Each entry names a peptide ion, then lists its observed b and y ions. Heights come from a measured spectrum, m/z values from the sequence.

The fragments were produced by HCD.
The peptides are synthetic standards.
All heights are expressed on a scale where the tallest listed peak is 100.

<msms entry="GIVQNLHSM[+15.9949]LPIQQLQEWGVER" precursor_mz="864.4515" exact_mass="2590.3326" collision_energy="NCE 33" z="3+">
<MZ>171.1128 175.1190 270.1812 304.1616 403.2299 460.2514 498.7502 512.2827 555.2922 603.8186 625.3668 646.3307 724.3900 741.8886 762.4257 775.3734 788.4193 798.4307 849.4577 903.4319 996.4931 1016.5160 1040.5359 1109.5771 1144.5746 1144.5964 1206.6300 1272.6332 1319.7140 1385.7172 1447.7726 1482.7699</MZ>
<int>25 41 9 41 6 49 4 4 3 12 5 62 4 6 11 53 6 13 9 100 34 77 25 87 55 55 4 47 23 7 8 18</int>
<ann>"b(2)" "y(1)" "b(3)" "y(2)" "y(3)" "y(4)" "b(9)^2+" "b(5)" "b(10)^2+" "b(11)^2+" "b(6)" "y(5)" "b(13)^2+" "y(12)^2+" "b(7)" "y(6)" "b(14)^2+" "y(13)^2+" "b(8)" "y(7)" "b(9)" "y(8)" "y(17)^2+" "b(10)" "y(9)" "b(20)^2+" "b(11)" "y(10)" "b(12)" "y(11)" "b(13)" "y(12)"</ann>
</msms>

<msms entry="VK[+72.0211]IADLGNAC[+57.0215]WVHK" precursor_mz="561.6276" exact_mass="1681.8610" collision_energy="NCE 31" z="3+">
<MZ>147.1128 242.6601 284.1717 300.1918 356.7156 383.2401 400.6972 413.2758 442.2478 477.7664 484.3130 486.2294 557.7817 569.3195 599.3399 600.2849 635.8035 712.4240 769.4454 800.3872 883.4883 954.5255 971.4516</MZ>
<int>39 1 47 100 1 16 1 17 9 1 10 8 5 18 46 1 1 3 10 1 2 3 18</int>
<ann>"y(1)" "b(4)^2+" "y(2)" "b(2)" "b(6)^2+" "y(3)" "y(6)^2+" "b(3)" "b(8)^2+" "b(9)^2+" "b(4)" "y(8)^2+" "b(10)^2+" "y(4)" "b(5)" "y(10)^2+" "y(11)^2+" "b(6)" "b(7)" "y(6)" "b(8)" "b(9)" "y(8)"</ann>
</msms>

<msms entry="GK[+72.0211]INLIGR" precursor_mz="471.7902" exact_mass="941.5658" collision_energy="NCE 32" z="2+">
<MZ>175.1190 232.1404 243.1396 258.1448 345.2245 371.2289 443.2794 458.3085 485.2718 572.3515 598.3559 685.4355 711.4399</MZ>
<int>19 20 2 90 21 16 2 16 3 76 3 100 1</int>
<ann>"y(1)" "y(2)" "b(4)^2+" "b(2)" "y(3)" "b(3)" "y(7)^2+" "y(4)" "b(4)" "y(5)" "b(5)" "y(6)" "b(6)"</ann>
</msms>

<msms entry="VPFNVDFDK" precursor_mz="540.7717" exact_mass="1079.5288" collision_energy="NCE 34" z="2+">
<MZ>147.1128 197.1284 262.1397 312.1554 344.1969 409.2082 458.2398 491.2375 524.2351 623.3035 737.3464 884.4149 981.4677</MZ>
<int>64 18 21 7 2 38 10 96 33 23 90 100 39</int>
<ann>"y(1)" "b(2)" "y(2)" "y(5)^2+" "b(3)" "y(3)" "b(4)" "y(8)^2+" "y(4)" "y(5)" "y(6)" "y(7)" "y(8)"</ann>
</msms>